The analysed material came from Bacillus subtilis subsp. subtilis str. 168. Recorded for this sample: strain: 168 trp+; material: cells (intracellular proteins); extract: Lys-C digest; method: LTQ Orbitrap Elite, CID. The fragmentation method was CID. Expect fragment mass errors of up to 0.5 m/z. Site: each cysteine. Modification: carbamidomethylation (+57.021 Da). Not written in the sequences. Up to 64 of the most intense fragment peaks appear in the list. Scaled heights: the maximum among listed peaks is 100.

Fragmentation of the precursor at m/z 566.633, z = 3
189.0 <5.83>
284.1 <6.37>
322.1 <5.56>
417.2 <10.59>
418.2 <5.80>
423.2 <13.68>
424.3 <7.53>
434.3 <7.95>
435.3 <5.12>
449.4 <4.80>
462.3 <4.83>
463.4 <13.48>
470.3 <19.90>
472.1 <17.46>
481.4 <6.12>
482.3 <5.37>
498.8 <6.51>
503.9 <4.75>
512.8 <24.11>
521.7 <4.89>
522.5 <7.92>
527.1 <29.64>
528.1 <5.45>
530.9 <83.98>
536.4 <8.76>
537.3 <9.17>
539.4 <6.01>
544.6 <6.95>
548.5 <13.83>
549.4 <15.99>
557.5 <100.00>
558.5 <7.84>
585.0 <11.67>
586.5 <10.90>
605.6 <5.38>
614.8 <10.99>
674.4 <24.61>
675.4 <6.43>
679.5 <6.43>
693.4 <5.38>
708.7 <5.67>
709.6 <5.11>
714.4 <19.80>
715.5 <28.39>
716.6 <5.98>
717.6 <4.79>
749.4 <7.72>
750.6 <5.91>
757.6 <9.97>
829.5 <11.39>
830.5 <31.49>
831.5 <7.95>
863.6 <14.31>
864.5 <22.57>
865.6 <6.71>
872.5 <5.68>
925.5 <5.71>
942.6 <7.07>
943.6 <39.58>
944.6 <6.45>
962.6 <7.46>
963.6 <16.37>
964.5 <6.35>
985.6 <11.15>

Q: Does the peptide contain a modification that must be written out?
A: None.

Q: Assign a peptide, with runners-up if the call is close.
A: SPQWRGGGVVFGPTPR
Certainty: high, 99%

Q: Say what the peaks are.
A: b(9)^2 463.4 | y(4) 470.3 | b(10)^2 512.8 | y(11)^2 522.5 | y(5) 527.1 | y(5) iso1 528.1 | b(11)^2 586.5 | b(12)^2 614.8 | y(6) 674.4 | y(6) iso1 675.4 | y(13)^2 693.4 | y(14)^2 757.6 | y(8) 872.5 | b(9) 925.5

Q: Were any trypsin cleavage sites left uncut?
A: 1 found, after R5.

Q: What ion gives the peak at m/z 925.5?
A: The peak at m/z 925.5 is assigned to b(9), which represents the first 9 residues (SPQWRGGGV), charge 1+.

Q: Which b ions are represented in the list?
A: b9, b10, b11 and b12.

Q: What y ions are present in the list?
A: y4, y5, y6, y8, y11, y13 and y14.